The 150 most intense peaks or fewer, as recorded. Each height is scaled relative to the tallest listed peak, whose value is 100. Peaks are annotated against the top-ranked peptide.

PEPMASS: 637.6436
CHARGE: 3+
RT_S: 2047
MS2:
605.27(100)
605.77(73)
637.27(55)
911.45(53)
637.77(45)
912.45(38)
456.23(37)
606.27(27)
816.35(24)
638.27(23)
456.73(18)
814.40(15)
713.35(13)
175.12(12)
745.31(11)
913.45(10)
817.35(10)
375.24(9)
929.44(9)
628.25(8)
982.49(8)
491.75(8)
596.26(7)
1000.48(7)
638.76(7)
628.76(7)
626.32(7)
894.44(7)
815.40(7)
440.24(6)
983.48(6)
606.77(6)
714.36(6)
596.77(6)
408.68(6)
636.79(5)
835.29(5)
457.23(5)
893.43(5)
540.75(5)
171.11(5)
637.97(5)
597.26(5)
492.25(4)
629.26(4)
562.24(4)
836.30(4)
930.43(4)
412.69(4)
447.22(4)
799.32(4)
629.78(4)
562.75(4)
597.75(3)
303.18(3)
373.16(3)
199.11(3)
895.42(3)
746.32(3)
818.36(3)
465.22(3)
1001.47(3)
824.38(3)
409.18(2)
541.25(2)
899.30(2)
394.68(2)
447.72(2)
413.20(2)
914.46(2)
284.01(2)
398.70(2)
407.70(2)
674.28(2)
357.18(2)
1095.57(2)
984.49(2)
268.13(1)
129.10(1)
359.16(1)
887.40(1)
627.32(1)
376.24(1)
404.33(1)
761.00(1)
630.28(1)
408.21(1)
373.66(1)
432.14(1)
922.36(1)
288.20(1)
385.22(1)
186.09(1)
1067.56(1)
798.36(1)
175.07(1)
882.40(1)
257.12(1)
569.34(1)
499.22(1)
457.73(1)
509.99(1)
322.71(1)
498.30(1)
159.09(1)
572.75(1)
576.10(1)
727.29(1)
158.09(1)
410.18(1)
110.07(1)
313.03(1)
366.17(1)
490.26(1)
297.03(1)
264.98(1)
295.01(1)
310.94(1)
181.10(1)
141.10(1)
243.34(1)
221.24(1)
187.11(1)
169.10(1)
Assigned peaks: 175.12 y1 | 303.18 y2 | 440.24 y3 | 626.32 y4 | 713.35 y5 | 357.18 y5^2 | 814.40 y6 | 407.70 y6^2 | 911.45 y7 | 456.23 y7^2 | 982.49 y8 | 491.75 y8^2 | 1095.57 y9 | 432.14 b4 | 674.28 b6 | 745.31 b7 | 373.16 b7^2 | 816.35 b8 | 408.68 b8^2 | 929.44 b9 | 465.22 b9^2 | 1000.48 b10 | 158.09 y1-NH3 | 398.70 y6-H2O^2 | 893.43 y7-H2O | 447.22 y7-H2O^2 | 727.29 b7-H2O | 799.32 b8-NH3 | 540.75 b11-NH3^2 | 175.07 a2 | 141.10 AP-CO internal | 169.10 AP internal | 171.11 PT-CO internal | 181.10 PT-H2O internal | 186.09 NA internal | 199.11 PT internal | 257.12 NAA internal | 385.22 KNAA internal | 110.07 imm H | 159.09 imm W | 373.66 b7^2 isotope | 408.21 y6^2 isotope | 409.18 b8^2 isotope | 447.72 y7-H2O^2 isotope | 456.73 y7^2 isotope | 457.23 y7^2 2nd isotope | 457.73 y7^2 3rd isotope | 492.25 y8^2 isotope | 541.25 b11-NH3^2 isotope | 627.32 y4 isotope | 714.36 y5 isotope | 746.32 b7 isotope | 815.40 y6 isotope | 817.35 b8 isotope | 818.36 b8 2nd isotope | 912.45 y7 isotope | 913.45 y7 2nd isotope | 914.46 y7 3rd isotope | 1001.47 b10 isotope
Ranking:
  DSNDKNAALAPTSWHQR (high)
Modifications: none; Molecular formula: C80H123N27O28; Calculated monoisotopic mass: 1909.9031 Da; Precursor mass error: +3.1 ppm; Intensity explained: 44%; Bonds covered: 12 of 16

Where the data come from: Sampled organism(s): Homo sapiens. Cleavage enzyme: trypsin. Fragmentation by HCD.